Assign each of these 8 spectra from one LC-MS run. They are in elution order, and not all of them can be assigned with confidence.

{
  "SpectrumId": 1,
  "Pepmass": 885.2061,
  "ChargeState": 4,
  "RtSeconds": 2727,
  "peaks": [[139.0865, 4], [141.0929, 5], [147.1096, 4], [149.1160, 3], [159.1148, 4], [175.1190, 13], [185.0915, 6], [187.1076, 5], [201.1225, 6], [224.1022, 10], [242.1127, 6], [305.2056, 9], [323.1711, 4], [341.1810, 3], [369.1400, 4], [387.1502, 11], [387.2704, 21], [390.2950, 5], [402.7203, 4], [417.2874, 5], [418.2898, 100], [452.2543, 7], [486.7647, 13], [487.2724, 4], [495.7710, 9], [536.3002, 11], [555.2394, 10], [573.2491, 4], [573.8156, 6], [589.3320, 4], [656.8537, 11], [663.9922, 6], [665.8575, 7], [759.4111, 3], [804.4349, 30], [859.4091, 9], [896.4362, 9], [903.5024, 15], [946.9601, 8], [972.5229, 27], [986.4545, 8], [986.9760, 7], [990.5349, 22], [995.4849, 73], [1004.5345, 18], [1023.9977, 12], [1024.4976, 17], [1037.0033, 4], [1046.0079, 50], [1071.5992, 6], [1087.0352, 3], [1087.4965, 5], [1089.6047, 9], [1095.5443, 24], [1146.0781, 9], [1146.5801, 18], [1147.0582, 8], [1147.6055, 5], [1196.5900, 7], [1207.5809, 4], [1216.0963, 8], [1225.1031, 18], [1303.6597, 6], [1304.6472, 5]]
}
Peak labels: 175.12 y1 +R, 387.27 y3 +VL, 589.33 y5 +SD, 1004.53 y10, 1303.66 y13 +PSD, 896.44 y17^2+, 946.96 y18^2+ +T, 995.48 y19^2+ +P, 663.99 y19^3+, 1046.01 y20^2+ +T, 1095.54 y21^2+ +V, 1146.08 y22^2+ +T, 1196.59 y23^2+ +T, 1225.10 y24^2+ +G, 418.29 b1 +[iTRAQ8plex]-L, 804.43 b5, 903.50 b6 +V, 990.53 b7 +S, 1089.60 b8 +V, 859.41 y16-NH3^2+, 986.98 y19-NH3^2+, 1037.00 y20-H2O^2+, 1087.04 y21-NH3^2+, 1216.10 y24-H2O^2+, 972.52 b7-H2O, 1071.60 b8-H2O, 390.30 a1, 185.09 internal PS, 187.11 internal VS, 201.12 internal TV, 387.15 internal PSSD, 573.25 internal PSSDVS, 1146.58 y22^2+ isotope
Best hit: [iTRAQ8plex]-LPSSDVSVGTTVTPTGW[Dioxidation]GRPSDSASGISDVLR - strong
Mods: an iTRAQ 8-plex tag on the N-terminus and dioxidation on W17 | Calculated monoisotopic mass: 3536.7901 Da | Explained intensity: 73% | Residues the ladder does not order: P2-D5, G16-R19, P20-D22, S23-I27, S28-D29, V30-L31

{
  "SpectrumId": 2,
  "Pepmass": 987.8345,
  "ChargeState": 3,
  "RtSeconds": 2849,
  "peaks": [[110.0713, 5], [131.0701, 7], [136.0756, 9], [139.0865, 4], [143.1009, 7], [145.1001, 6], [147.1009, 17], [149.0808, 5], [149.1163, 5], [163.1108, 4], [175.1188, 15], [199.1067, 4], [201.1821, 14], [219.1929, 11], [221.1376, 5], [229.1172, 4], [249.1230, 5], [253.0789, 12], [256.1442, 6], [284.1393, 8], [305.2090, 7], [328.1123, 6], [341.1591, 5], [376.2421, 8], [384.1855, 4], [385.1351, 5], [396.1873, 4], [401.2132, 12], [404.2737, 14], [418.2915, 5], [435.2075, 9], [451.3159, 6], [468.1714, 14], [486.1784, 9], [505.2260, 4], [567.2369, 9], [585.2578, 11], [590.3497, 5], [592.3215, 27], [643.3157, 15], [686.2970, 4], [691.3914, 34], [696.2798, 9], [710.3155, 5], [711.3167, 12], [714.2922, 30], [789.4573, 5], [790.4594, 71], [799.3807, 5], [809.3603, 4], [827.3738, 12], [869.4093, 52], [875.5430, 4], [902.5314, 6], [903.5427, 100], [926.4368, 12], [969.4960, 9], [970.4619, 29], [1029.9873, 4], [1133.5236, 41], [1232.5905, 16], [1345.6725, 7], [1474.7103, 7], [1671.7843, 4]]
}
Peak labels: 175.12 y1 +R, 401.21 y3 +PE, 643.32 y6 +GGQ, 869.41 y8 +PE, 435.21 y8^2+, 970.46 y9 +T, 1133.52 y10 +Y, 1232.59 y11 +V, 1345.67 y12 +L, 1474.71 y13 +E, 1029.99 y19^2+, 592.32 b3 +[iTRAQ8plex]-ATD, 691.39 b4 +V, 790.46 b5 +V, 903.54 b6 +I, 384.19 y3-NH3, 875.54 a6, 199.11 internal TP, 229.12 internal VE, 328.11 internal PN[Deamidated]N[Deamidated], 385.14 internal PN[Deamidated]N[Deamidated]G, 486.18 internal PN[Deamidated]N[Deamidated]GT, 136.08 immonium Y
Best hit: [iTRAQ8plex]-ATDVVIPN[Deamidated]N[Deamidated]GTVELVYTPEGGQPER - strong; alternatively [iTRAQ8plex]-ATDVVIPNN[Deamidated]GTVELVYTPEGGQPER isolated at M+1 - very weak
Mods: an iTRAQ 8-plex tag on the N-terminus, deamidation on N8 and deamidation on N9 | Calculated monoisotopic mass: 2960.4922 Da | Explained intensity: 60% | From protein: Isocitrate dehydrogenase [NADP] (C7M84_023456, A0A3R7SZS6) | Organism: Penaeus vannamei | Residues the ladder does not order: A1-D3, P7-V12, P18-E19, G20-Q22, P23-E24

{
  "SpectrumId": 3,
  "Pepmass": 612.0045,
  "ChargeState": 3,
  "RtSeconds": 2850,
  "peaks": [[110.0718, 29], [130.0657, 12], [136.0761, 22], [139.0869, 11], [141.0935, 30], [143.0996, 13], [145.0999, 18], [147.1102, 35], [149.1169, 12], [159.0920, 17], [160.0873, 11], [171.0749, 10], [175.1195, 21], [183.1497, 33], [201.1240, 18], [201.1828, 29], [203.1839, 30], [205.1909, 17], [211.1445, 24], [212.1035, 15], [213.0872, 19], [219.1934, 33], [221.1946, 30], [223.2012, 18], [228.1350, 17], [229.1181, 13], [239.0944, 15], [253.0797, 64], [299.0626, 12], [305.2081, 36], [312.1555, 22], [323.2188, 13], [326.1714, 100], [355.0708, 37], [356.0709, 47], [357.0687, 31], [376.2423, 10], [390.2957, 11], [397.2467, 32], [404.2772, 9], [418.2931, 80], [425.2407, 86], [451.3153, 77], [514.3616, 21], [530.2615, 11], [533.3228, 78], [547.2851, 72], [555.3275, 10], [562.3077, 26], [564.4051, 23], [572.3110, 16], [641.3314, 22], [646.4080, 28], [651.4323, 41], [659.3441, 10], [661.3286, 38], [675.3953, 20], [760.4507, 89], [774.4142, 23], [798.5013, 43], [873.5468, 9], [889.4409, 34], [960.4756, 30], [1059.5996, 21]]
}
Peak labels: 175.12 y1 +R, 547.29 y5, 661.33 y6 +N, 774.41 y7 +I, 889.44 y8 +D, 960.48 y9 +A, 418.29 b1 +[iTRAQ8plex]-I, 533.32 b2 +D, 646.41 b3 +I, 760.45 b4 +N, 873.55 b5 +I, 1059.60 b7 +AD, 530.26 y5-NH3
Best hit: [iTRAQ8plex]-IDINIADINPTSSR isolated at M+1 - very strong
Mods: an iTRAQ 8-plex tag on the N-terminus | Calculated monoisotopic mass: 1831.9946 Da | Explained intensity: 28% | Residues the ladder does not order: P10-S13

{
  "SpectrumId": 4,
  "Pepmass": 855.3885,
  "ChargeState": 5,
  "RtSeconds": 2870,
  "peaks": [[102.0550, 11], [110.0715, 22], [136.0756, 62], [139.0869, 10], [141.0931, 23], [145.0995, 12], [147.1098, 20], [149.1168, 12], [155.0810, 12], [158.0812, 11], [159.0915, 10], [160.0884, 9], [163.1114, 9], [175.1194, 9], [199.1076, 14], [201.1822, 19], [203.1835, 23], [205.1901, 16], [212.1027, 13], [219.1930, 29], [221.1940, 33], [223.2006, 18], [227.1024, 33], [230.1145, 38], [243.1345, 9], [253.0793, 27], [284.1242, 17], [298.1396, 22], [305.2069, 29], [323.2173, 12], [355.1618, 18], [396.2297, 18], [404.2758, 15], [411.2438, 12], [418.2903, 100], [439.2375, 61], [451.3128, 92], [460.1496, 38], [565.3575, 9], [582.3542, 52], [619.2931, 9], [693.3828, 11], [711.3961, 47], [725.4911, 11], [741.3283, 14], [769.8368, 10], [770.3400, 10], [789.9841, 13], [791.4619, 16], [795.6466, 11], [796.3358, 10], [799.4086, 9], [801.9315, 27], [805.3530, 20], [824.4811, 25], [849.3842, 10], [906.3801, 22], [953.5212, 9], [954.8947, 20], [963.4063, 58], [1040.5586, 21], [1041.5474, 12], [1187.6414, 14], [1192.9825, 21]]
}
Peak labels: 451.31 y1 +K[iTRAQ8plex], 582.35 y2 +M, 711.40 y3 +E, 824.48 y4 +I, 953.52 y5 +E, 1040.56 y6 +S, 1187.64 y7 +F, 799.41 b4, 619.29 b7^2+ +HWN[Deamidated], 741.33 b9^2+ +EN[Deamidated], 769.84 b10^2+ +G, 805.35 b11^2+ +A, 906.38 b13^2+ +SD, 963.41 b14^2+ +N, 1192.98 b18^2+, 795.65 b18^3+, 693.38 y3-H2O, 796.34 b11-H2O^2+, 954.89 b14-NH3^2+, 284.12 internal GPE, 298.14 internal PEA, 355.16 internal AGPE, 460.15 internal PC[Carbamidomethyl]SD, 102.06 immonium E, 110.07 immonium H, 136.08 immonium Y, 159.09 immonium W, 770.34 b10^2+ isotope
Best hit: [iTRAQ8plex]-NWGHHWN[Deamidated]EN[Deamidated]GASDNPC[Carbamidomethyl]SDIYAGPEAFSEIEMK[iTRAQ8plex] - moderate; alternatively [iTRAQ8plex]-N[Deamidated]WGHHWNEN[Deamidated]GASDNPC[Carbamidomethyl]SDIYAGPEAFSEIEMK[iTRAQ8plex] - very weak

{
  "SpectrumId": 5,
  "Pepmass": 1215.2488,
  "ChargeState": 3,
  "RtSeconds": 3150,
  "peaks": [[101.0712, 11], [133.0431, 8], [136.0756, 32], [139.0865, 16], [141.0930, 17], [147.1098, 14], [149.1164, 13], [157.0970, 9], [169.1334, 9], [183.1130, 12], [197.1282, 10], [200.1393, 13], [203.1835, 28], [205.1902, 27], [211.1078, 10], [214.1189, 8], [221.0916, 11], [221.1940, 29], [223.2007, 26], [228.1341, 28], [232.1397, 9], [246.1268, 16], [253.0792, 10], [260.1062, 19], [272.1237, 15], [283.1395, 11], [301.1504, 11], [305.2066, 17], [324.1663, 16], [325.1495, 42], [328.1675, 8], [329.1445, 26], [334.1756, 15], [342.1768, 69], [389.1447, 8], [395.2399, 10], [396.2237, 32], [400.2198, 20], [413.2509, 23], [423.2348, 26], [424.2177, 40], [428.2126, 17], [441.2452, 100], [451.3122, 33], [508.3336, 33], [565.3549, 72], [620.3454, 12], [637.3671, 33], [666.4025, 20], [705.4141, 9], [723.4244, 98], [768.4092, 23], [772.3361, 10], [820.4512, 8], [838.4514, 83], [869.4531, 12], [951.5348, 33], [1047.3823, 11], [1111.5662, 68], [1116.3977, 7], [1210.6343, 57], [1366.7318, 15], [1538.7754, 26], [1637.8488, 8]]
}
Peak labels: 451.31 y1 +K[iTRAQ8plex], 508.33 y2 +G, 565.35 y3 +G, 666.40 y4 +T, 723.42 y5 +G, 838.45 y6 +D, 951.53 y7 +I, 1111.57 y8 +C[Carbamidomethyl], 1210.63 y9 +V, 1366.73 y11 +GV, 1538.78 y13 +GD, 1637.85 y14 +V, 228.13 b2 +QV, 342.18 b3 +N, 441.25 b4 +V, 637.37 b6 +PV, 768.41 b7 +M, 869.45 b8 +T, 705.41 y5-H2O, 820.45 y6-H2O, 211.11 b2-NH3, 324.17 b3-H2O, 325.15 b3-NH3, 423.23 b4-H2O, 424.22 b4-NH3, 620.35 b6-NH3, 101.07 a1, 200.14 a2, 413.25 a4, 157.10 internal VG, 169.13 internal VP-CO, 197.13 internal VP, 214.12 internal VN, 221.09 internal YG, 260.11 internal VC[Carbamidomethyl], 272.12 internal VGD, 328.17 internal PVM, 329.14 internal VGDG, 334.18 internal YGI, 389.14 internal C[Carbamidomethyl]ID, 133.04 immonium C(cam), 136.08 immonium Y
Best hit: QVNVPVMTNNDC[Carbamidomethyl]DSVYGIVGDGVVC[Carbamidomethyl]IDGTGGK[iTRAQ8plex] - very strong
Mods: carbamidomethylation on C12, carbamidomethylation on C25 and an iTRAQ 8-plex tag on K32 | Calculated monoisotopic mass: 3642.7271 Da | Explained intensity: 77% | From protein: chymotrypsin (chymotrypsin A, O18487) | Organism: Penaeus vannamei | Residues the ladder does not order: Q1-V2, P5-V6, N9-I18, G20-D21, G22-V23

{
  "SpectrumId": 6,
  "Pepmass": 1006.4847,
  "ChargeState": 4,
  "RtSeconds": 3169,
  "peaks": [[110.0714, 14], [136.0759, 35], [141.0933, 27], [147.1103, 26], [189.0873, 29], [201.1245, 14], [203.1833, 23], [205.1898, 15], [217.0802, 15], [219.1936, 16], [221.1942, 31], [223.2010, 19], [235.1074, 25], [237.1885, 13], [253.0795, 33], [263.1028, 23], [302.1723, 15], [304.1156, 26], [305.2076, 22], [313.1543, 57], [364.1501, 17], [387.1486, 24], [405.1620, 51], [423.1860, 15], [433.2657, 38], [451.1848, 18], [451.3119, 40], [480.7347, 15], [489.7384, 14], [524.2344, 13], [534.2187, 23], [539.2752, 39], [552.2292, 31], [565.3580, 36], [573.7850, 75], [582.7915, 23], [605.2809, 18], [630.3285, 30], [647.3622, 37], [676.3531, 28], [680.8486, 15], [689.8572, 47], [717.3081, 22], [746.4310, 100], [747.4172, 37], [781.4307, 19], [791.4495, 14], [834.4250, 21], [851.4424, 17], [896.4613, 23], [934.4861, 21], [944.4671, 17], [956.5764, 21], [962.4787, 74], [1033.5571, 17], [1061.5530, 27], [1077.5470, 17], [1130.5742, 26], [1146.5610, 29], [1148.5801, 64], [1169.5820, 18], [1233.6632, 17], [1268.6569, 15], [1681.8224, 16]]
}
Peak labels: 451.31 y1 +K[iTRAQ8plex], 565.36 y3 +GG, 781.43 y5 +SE, 896.46 y6 +D, 1169.58 y8 +C[Carbamidomethyl]I, 1268.66 y9 +V, 433.27 b1 +[iTRAQ8plex]-Q, 647.36 b3 +VD, 746.43 b4 +V, 956.58 b6 +PI, 1148.58 y20-H2O^2+, 630.33 b3-NH3, 136.08 immonium Y
Best hit: [iTRAQ8plex]-QVDVPIM[Oxidation]TNDDC[Carbamidomethyl]DAVYGIVGN[Deamidated]GVVC[Carbamidomethyl]IDSEGGK[iTRAQ8plex] isolated at M+1 - weak; alternatively [iTRAQ8plex]-QVDVPIM[Oxidation]TN[Deamidated]DDC[Carbamidomethyl]DAVYGIVGN[Deamidated]GVVC[Carbamidomethyl]IDSEGGK[iTRAQ8plex] - very weak; alternatively [iTRAQ8plex]-QVDVPIM[Oxidation]TN[Deamidated]DDC[Carbamidomethyl]DAVYGIVGNGVVC[Carbamidomethyl]IDSEGGK[iTRAQ8plex] isolated at M+1 - very weak
From protein: Chymotrypsin BII (P36178) | Organism: Penaeus vannamei

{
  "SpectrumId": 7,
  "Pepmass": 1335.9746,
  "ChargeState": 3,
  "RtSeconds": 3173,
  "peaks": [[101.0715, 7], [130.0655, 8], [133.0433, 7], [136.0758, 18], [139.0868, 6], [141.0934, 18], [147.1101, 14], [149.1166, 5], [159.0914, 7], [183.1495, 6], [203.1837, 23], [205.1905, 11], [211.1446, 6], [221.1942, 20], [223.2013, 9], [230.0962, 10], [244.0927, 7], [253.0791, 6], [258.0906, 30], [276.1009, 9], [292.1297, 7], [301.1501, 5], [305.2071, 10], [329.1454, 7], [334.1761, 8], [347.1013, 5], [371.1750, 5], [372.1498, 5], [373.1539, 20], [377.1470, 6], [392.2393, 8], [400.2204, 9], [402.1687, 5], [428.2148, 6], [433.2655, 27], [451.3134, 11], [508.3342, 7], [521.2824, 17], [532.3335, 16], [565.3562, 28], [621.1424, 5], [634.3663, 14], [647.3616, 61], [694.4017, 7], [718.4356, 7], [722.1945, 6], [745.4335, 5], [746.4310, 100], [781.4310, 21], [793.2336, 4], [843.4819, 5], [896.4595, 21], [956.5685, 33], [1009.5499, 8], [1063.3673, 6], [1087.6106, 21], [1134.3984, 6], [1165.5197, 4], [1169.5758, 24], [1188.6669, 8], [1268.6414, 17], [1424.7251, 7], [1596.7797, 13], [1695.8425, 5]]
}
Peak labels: 451.31 y1 +K[iTRAQ8plex], 508.33 y2 +G, 565.36 y3 +G, 694.40 y4 +E, 781.43 y5 +S, 896.46 y6 +D, 1009.55 y7 +I, 1169.58 y8 +C[Carbamidomethyl], 1268.64 y9 +V, 1424.73 y11 +GV, 1596.78 y13 +GN[Deamidated], 1695.84 y14 +V, 433.27 b1 +[iTRAQ8plex]-Q, 532.33 b2 +V, 647.36 b3 +D, 746.43 b4 +V, 843.48 b5 +P, 956.57 b6 +I, 1087.61 b7 +M, 1188.67 b8 +T, 718.44 a4, 183.15 internal PI-CO, 211.14 internal PI, 244.09 internal EGG, 329.15 internal VGN[Deamidated]G, 334.18 internal AVY, 347.10 internal C[Carbamidomethyl]N[Deamidated]A, 101.07 immonium Q, 133.04 immonium C(cam), 136.08 immonium Y
Best hit: [iTRAQ8plex]-QVDVPIMTNDDC[Carbamidomethyl]N[Deamidated]AVYGIVGN[Deamidated]GVVC[Carbamidomethyl]IDSEGGK[iTRAQ8plex] - weak; alternatively [iTRAQ8plex]-QVDVPIMTN[Deamidated]DDC[Carbamidomethyl]NAVYGIVGN[Deamidated]GVVC[Carbamidomethyl]IDSEGGK[iTRAQ8plex] - very weak; alternatively [iTRAQ8plex]-QVDVPIMTNDDC[Carbamidomethyl]NAVYGIVGN[Deamidated]GVVC[Carbamidomethyl]IDSEGGK[iTRAQ8plex] isolated at M+1 - very weak
From protein: chymotrypsin (chymotrypsin B, O18488) | Organism: Penaeus vannamei

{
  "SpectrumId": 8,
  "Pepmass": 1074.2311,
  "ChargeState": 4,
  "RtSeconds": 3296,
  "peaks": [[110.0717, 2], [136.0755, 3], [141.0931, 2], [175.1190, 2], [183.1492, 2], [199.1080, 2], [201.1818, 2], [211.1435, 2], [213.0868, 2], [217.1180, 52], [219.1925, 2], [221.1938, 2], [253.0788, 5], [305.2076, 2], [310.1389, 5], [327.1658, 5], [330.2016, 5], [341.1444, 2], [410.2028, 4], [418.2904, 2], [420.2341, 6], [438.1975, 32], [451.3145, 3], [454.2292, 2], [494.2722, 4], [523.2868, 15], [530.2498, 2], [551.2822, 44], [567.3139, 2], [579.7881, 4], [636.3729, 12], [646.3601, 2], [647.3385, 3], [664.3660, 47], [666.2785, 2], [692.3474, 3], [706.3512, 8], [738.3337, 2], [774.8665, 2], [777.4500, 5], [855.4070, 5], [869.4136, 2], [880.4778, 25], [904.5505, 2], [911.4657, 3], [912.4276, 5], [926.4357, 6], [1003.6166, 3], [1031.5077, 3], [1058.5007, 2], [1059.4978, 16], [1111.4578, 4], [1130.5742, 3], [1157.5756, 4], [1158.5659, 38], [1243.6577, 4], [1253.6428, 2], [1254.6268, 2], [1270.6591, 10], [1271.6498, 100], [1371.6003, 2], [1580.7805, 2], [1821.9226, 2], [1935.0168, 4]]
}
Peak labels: 175.12 y1 +R, 494.27 y4 +AFT, 706.35 y6 +PD, 869.41 y7 +Y, 926.44 y8 +G, 1371.60 y12, 738.33 b4, 1111.46 b9, 136.08 immonium Y
Best hit: [iTRAQ8plex]-GTC[Carbamidomethyl]N[Deamidated]GDSGGPLNLN[Deamidated]GMTYGITSFGSSAGC[Carbamidomethyl]EVGYPDAFTR - very weak; alternatively [iTRAQ8plex]-GTC[Carbamidomethyl]N[Deamidated]GDSGGPLNLNGMTYGITSFGSSAGC[Carbamidomethyl]EVGYPDAFTR isolated at M+1 - very weak

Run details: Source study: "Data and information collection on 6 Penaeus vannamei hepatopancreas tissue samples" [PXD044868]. The sample analysed here came from Penaeus vannamei. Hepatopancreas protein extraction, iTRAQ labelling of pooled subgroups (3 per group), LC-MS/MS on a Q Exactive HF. The sample: material: hepatopancreas; treatment: white spot syndrome virus infection; time: 12 h post infection. Digested with trypsin. The instrument used was Q Exactive HF.